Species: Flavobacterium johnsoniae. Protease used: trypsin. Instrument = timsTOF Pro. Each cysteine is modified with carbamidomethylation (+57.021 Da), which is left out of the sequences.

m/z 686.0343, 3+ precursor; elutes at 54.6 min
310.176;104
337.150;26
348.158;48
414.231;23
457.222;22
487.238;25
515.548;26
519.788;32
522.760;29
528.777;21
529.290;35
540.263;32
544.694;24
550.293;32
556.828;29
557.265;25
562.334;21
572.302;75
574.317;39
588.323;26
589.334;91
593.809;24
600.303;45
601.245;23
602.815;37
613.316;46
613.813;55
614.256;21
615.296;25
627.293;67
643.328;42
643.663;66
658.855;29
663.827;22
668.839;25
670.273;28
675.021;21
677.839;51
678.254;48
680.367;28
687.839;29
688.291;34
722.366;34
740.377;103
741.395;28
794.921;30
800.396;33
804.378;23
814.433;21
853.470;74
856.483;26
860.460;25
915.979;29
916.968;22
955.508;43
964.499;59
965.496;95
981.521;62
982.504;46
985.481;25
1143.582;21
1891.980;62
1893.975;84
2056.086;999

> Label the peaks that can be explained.
y2+ = 310.176, y4+ = 540.263, y5+ = 627.293, y6+ = 740.377, y7+ = 853.470, y8+ = 982.504, y10++ = 613.316, y11++ = 677.839, y15++ = 915.979, y16++ = 964.499, b5+ = 589.334, b11++ = 658.855, b16++ = 955.508, y6-H2O+ = 722.366, y8-NH3+ = 965.496, y11-H2O++ = 668.839, b5-NH3+ = 572.302, b7-NH3+ = 814.433, b9-NH3++ = 529.290, b10-NH3++ = 593.809, b16-H2O+ = 1891.980, p-NH3+++ = 680.367, p+ = 2056.086, y10++ 13C = 613.813

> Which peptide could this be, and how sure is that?
KPSYILEDKEILSTEYK
How sure: firm, 99%